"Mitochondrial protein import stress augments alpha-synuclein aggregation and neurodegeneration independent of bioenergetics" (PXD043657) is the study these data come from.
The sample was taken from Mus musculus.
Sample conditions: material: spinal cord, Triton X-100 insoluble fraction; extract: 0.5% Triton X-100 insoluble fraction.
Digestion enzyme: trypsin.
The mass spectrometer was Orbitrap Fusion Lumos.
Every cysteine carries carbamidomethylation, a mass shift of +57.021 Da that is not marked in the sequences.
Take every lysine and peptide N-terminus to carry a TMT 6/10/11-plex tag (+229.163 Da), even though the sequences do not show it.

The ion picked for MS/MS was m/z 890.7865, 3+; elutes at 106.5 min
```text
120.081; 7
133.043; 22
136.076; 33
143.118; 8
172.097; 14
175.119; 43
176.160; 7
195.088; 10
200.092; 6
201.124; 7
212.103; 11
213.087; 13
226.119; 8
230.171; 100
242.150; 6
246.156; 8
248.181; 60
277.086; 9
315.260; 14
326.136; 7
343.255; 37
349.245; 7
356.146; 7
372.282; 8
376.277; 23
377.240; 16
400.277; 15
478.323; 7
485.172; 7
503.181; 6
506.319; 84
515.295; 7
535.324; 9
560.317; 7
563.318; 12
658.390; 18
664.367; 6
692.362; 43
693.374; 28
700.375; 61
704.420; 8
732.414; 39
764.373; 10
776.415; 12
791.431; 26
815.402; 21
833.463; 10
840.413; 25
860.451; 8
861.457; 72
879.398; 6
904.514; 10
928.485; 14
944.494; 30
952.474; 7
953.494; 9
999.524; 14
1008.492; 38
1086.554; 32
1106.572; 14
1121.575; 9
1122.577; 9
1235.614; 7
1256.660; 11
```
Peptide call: IYPEEM[Oxidation]IQTGISAIDGM[Oxidation]NSIAR (0.99)
Mods: oxidation on M6 and oxidation on M17
Monoisotopic mass: 2669.3243 Da
Share of listed intensity explained: 59%
Backbone bonds with an ion: 11 of 21
Source protein: V-type proton ATPase subunit B, brain isoform (Atp6v1b2, P62814)
Fragment annotation:
136.08 → imm Y
175.12 → y1+
230.17 → intact tag
246.16 → y2+
315.26 → a1+
343.26 → b1+
356.15 → int PEE
478.32 → a2+
503.18 → int PEEM[Oxidation]
506.32 → b2+
560.32 → y5+
700.38 → y7-CH4SO+
704.42 → a4+
732.41 → b4+
764.37 → y7+
815.40 → y8-CH4SO+
833.46 → a5+
861.46 → b5+
879.40 → y8+
928.49 → y9-CH4SO+
944.49 → b6-CH4SO+
999.52 → y10-CH4SO+
1008.49 → b6+
1086.55 → y11-CH4SO+
1121.58 → b7+
1122.58 → b7+ iso1
1256.66 → y13-CH4SO+